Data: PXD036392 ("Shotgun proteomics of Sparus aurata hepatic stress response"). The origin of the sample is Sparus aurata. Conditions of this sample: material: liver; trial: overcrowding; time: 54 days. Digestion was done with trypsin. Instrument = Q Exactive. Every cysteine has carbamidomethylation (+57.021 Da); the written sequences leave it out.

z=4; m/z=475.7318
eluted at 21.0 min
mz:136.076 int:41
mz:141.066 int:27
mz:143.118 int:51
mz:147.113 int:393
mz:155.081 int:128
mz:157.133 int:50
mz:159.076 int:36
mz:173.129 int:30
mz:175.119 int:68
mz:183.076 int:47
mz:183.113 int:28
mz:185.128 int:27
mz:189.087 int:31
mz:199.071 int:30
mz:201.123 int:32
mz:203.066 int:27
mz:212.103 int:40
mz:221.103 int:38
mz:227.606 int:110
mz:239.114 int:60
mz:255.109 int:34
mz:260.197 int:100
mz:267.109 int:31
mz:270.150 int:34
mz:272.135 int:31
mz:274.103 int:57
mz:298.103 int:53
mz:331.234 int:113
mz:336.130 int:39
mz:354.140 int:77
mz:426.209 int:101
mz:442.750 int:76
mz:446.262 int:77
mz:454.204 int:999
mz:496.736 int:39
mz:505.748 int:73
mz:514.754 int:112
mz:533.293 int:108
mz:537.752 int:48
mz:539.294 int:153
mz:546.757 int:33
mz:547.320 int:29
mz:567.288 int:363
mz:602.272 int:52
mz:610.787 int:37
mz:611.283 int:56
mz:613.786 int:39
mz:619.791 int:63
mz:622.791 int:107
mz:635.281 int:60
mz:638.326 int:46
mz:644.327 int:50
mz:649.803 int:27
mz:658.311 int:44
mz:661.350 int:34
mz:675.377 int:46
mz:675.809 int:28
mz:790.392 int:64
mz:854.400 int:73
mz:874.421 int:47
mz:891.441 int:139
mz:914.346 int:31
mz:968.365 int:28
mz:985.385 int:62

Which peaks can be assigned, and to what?
454.204 = b4-H2O; 147.113 = y1; 891.441 = y8; 331.234 = y3; 514.754 = y9++; 227.606 = b4-H2O++; 533.293 = y5; 622.791 = y11++; 260.197 = y2; 354.140 = int SEH; 446.262 = y4; 505.748 = y9-H2O++; 854.400 = b8-H2O; 790.392 = y7; 239.114 = int HT; 274.103 = int SDA; 611.283 = b11-H2O++; 298.103 = b3-H2O; 157.133 = int LA-CO; 644.327 = y6-NH3; 874.421 = y8-NH3; 183.076 = b2-H2O; 638.326 = b6-H2O; 658.311 = y12++; 613.786 = y11-H2O++; 336.130 = int SEH-H2O; 221.103 = int HT-H2O; 159.076 = int AS; 661.350 = y6; 546.757 = b10-H2O++; 267.109 = int EH; 272.135 = int DR; 203.066 = int SD; 649.803 = y12-NH3++; 141.066 = int AS-H2O; 185.128 = int LA

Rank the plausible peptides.
EADRLASEHTEQSDAIK
P(correct): 0.99